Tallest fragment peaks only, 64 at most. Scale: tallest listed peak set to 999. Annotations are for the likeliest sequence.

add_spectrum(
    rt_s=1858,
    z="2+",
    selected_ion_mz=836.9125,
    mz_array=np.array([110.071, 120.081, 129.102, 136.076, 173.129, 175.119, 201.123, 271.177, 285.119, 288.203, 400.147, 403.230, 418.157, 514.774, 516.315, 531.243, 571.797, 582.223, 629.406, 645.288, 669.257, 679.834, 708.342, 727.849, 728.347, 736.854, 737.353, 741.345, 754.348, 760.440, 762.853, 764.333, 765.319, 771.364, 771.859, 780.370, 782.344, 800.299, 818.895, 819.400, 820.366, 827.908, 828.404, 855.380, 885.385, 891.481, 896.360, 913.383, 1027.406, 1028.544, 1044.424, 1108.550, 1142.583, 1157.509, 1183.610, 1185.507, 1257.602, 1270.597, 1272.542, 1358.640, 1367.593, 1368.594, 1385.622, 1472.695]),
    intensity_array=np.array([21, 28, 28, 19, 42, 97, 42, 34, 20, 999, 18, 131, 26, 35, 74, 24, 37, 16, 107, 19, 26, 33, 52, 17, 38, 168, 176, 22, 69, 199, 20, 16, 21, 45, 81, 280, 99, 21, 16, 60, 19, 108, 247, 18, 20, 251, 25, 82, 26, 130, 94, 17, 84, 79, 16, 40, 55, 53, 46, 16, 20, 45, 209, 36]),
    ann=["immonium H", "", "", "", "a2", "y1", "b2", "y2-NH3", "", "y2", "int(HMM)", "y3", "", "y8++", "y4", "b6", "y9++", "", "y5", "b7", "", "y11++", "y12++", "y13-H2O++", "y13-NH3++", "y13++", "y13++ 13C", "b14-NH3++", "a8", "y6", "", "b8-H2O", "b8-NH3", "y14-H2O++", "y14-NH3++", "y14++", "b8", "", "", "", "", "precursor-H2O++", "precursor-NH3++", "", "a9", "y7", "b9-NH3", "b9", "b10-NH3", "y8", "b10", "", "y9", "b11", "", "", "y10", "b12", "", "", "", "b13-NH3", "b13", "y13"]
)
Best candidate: ISGGTDNHMMLIDLR, confident, 99%
Calculated mass: 1671.8073 Da | Precursor mass error: +1.9 ppm | Backbone bonds with an ion: 14 of 14 | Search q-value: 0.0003 | Observed mass: 1671.810 Da

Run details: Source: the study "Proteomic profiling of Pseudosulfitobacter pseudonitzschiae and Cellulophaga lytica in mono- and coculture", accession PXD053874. Species listed for the study: Cellulophaga lytica and Pseudosulfitobacter pseudonitzschiae. Protein digestion was performed with trypsin. Fragment spectra were generated by HCD and measured on Orbitrap Exploris 480.